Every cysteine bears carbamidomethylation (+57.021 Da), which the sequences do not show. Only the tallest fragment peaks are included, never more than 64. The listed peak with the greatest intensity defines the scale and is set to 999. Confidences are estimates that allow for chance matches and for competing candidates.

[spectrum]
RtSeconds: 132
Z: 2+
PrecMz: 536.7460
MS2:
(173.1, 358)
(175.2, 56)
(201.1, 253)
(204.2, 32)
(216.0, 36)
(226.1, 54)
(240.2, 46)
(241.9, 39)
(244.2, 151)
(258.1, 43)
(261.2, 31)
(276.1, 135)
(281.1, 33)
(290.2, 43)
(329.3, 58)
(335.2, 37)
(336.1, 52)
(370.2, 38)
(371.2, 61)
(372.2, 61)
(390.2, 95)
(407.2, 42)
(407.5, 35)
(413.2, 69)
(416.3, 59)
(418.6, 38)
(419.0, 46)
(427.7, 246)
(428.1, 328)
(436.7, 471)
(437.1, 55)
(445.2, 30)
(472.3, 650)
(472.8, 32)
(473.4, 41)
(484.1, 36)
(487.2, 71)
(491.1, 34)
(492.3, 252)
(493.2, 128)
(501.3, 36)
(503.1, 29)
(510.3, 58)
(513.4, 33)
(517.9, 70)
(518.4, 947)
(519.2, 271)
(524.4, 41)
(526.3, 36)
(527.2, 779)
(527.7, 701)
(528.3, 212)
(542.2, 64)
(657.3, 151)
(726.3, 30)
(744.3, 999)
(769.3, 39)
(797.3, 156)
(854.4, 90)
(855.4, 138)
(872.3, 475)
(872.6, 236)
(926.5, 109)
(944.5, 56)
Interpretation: SLQSDEHEK (0.99)
Elemental formula: C43H69N13O19 | Calculated monoisotopic mass: 1071.4833 Da | Precursor mass error: -5.4 ppm | Intensity explained: 45% | Bonds covered: 7 of 8 | Order not fixed by the main ion series: S1-L2
Ions assigned:
* 744.3 = y6
* 527.7 = precursor-H2O++
* 872.3 = y7
* 436.7 = y7++
* 173.1 = a2
* 201.1 = b2
* 427.7 = y7-H2O++
* 797.3 = b7
* 657.3 = y5
* 855.4 = y7-NH3
* 276.1 = y2
* 926.5 = b8
* 854.4 = y7-H2O
* 413.2 = y3
* 542.2 = y4
* 416.3 = b4
* 258.1 = y2-H2O
* 726.3 = y6-H2O

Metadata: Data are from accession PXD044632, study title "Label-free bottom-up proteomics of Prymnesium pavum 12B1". Sample source (organism): Prymnesium parvum. Sample details: strain: 12B1; material: lyophilized cell pellet; extract: tryptic peptides (urea/SDS lysate). Proteins were digested with trypsin. For these measurements the instrument was Orbitrap Fusion and fragmentation was done by CID. Expect fragment mass errors of up to 0.5 m/z.